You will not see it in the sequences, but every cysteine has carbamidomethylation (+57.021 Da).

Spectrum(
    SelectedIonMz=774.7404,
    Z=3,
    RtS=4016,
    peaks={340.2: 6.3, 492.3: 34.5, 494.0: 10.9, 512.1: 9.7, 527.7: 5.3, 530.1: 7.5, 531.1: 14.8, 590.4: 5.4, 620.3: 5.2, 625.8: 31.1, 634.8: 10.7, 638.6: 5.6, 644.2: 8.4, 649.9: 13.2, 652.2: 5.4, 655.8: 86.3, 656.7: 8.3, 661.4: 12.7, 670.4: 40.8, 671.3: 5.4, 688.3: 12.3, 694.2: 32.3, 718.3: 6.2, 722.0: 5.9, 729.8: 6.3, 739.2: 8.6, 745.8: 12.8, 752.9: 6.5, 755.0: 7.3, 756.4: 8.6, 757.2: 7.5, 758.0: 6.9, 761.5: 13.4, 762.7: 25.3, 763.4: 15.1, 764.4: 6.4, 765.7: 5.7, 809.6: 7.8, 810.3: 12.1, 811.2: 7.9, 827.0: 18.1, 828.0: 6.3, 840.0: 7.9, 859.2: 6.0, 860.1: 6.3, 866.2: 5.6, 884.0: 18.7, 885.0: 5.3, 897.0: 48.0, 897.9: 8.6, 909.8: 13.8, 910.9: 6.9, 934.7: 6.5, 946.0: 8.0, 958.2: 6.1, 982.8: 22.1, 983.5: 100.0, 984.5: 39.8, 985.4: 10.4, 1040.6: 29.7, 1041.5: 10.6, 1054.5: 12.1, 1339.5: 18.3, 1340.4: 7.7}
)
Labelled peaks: y5 (531.1), y6 +I (644.2), y9 +PLE (983.5), y9^2+ (492.3), y10 +A (1054.5), y10^2+ (527.7), y15^2+ (756.4), y18^2+ +PSP (897.0), b5 (530.1), b13^2+ (634.8), b14 +A (1339.5), b14^2+ (670.4), b5-H2O (512.1), b12-H2O^2+ (590.4), b13-H2O^2+ (625.8), b14-H2O^2+ (661.4), y9 isotope (984.5), b14 isotope (1340.4)
Suggested sequence: ETPTTPSPEGVTAAPLEIPISSK [90%]
Modifications: none | Matched intensity: 43% | Backbone bonds with an ion: 6 of 22 | Order taken from the database: E1-T5, P6-P8, E9-A13, P15-E17, P19-K23

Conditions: Proteins were cut into peptides with trypsin. The peptide ions were fragmented by CID. Low-resolution MS/MS; allow 0.5 m/z on fragment masses.